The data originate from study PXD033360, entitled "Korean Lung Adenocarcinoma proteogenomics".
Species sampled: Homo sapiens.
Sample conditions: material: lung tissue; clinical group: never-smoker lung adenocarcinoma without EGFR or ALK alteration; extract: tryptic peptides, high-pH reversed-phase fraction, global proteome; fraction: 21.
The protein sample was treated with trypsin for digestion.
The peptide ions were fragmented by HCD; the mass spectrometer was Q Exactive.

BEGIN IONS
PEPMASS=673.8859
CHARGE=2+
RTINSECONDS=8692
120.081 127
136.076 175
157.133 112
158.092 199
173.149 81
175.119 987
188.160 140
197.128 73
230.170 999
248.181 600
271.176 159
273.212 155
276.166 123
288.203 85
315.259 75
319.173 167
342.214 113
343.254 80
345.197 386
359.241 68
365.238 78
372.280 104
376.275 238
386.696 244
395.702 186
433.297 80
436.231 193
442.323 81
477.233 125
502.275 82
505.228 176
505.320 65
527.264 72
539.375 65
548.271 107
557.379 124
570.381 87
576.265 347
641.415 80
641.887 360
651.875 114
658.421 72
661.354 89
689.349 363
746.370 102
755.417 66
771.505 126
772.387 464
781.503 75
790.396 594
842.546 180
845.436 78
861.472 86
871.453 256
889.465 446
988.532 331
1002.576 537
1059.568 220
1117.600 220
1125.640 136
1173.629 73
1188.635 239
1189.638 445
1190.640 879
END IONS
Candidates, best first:
- (+229.16)-DC(+57.02)ALTVVALR, 99%
Modified residues: a TMT 6/10/11-plex tag on the N-terminus and carbamidomethylation on C2
Elemental formula: C55[13C]4H104N15[15N]O17S
Share of listed intensity explained: 55%
Bonds covered: 9 of 9
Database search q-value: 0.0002
Protein's organism: Homo sapiens
Fragment assignments: 230.170 cleaved tag; 175.119 y(1); 790.396 b(5); 1002.576 y(9); 772.387 b(5)-H2O; 889.465 b(6); 345.197 b(1); 689.349 b(4); 576.265 b(3); 988.532 b(7); 871.453 b(6)-H2O; 1059.568 b(8); 158.092 y(1)-NH3; 842.546 y(8); 505.228 b(2); 271.176 y(2)-NH3; 771.505 y(7); 477.233 a(2); 557.379 y(5); 342.214 y(3)-NH3; 548.271 a(3); 661.354 a(4); 861.472 a(6); 288.203 y(2); 658.421 y(6); 359.241 y(3)